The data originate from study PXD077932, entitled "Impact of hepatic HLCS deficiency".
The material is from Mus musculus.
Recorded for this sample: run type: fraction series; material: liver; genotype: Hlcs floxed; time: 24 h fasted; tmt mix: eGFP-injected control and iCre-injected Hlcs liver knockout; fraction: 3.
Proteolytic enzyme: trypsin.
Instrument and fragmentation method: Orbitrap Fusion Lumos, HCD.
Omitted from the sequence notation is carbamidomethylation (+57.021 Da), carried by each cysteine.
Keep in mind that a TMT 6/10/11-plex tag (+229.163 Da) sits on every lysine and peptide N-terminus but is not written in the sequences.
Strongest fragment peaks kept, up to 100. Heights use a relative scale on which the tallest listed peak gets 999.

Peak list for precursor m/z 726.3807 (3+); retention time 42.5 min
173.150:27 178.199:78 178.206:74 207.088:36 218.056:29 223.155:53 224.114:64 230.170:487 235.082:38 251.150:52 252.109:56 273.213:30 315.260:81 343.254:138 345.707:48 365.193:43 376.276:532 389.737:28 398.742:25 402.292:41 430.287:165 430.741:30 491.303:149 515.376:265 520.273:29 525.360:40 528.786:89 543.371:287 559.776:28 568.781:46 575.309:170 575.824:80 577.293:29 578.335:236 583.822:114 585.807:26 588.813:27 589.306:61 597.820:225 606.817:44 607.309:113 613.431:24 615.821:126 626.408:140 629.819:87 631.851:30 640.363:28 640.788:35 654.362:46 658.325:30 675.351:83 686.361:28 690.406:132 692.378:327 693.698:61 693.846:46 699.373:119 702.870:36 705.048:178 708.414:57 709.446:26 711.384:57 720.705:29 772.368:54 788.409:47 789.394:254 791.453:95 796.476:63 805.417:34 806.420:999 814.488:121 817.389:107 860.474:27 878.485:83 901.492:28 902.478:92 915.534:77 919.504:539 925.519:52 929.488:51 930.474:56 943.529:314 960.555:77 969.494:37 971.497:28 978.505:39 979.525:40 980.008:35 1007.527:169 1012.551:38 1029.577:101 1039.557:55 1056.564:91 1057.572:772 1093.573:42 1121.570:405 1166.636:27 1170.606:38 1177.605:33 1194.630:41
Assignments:
- 376.276: y(1) +K
- 491.303: y(2) +D
- 578.335: y(3) +S
- 692.378: y(4) +N
- 806.420: y(5) +N
- 919.504: y(6) +L
- 1056.564: y(7) +H
- 528.786: y(7)++
- 1170.606: y(8) +N
- 585.807: y(8)++
- 693.846: y(10)++ +SE
- 343.254: b(1) +L
- 430.287: b(2) +S
- 543.371: b(3) +I
- 690.406: b(4) +M[Oxidation]
- 791.453: b(5) +T
- 878.485: b(6) +S
- 1007.527: b(7) +E
- 1121.570: b(8) +N
- 629.819: b(9)++ +H
- 686.361: b(10)++ +L
- 675.351: y(4)-NH3
- 788.409: y(5)-H2O
- 789.394: y(5)-NH3
- 901.492: y(6)-H2O
- 902.478: y(6)-NH3
- 520.273: y(7)-NH3++
- 577.293: y(8)-NH3++
- 525.360: b(3)-H2O
- 626.408: b(4)-CH4SO
- 814.488: b(6)-CH4SO
- 860.474: b(6)-H2O
- 943.529: b(7)-CH4SO
- 1057.572: b(8)-CH4SO
- 1194.630: b(9)-CH4SO
- 315.260: a(1)
- 402.292: a(2)
- 515.376: a(3)
- 1093.573: a(8)
- 705.048: precursor-CH4SO+++
- 720.705: precursor-NH3+++
- 223.155: int. HL-CO
- 224.114: int. NH-CO
- 251.150: int. HL
- 252.109: int. NH
- 365.193: int. NHL
- 230.170: intact tag
Sequences that fit:
1. LSIM[Oxidation]TSENHLNNSDK, firm, 99%
Modified residues: oxidation on M4
Molecular formula: C85[13C]8H155N23[15N]2O32S
Theoretical neutral mass: 2176.1200 Da
Bond coverage: 14 of 14
Residues whose order the peaks leave open: none